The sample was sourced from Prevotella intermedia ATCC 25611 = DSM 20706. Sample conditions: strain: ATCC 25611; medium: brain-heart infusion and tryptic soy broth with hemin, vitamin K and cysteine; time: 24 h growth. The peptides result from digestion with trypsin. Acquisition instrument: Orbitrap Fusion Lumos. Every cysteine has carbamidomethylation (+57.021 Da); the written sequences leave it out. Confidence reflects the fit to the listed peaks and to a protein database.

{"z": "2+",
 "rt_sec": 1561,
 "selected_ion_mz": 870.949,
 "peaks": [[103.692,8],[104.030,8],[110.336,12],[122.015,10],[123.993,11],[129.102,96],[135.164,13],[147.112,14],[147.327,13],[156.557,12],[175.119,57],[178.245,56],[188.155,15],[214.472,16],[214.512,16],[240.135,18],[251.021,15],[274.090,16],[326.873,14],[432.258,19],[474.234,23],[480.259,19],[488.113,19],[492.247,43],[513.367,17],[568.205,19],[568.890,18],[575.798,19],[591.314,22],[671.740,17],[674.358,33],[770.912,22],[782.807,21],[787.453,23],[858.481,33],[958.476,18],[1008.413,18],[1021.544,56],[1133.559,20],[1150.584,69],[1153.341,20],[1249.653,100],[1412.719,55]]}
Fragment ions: y1 (175.119), b4-H2O (474.234), b4 (492.247), y9 2+ (575.798), b5 (591.314), y5 (674.358), y12 2+ (770.912), y6 (787.453), y7 (858.481), y8 (1021.544), y9-NH3 (1133.559), y9 (1150.584), y10 (1249.653), y11 (1412.719)
Possible peptides:
1. AEKYVEYALKNQER | near certain
Modifications: none
Molecular formula: C77H121N21O25
Theoretical neutral mass: 1739.8842 Da
Matched intensity: 50%
Backbone bonds with an ion: 9 of 13
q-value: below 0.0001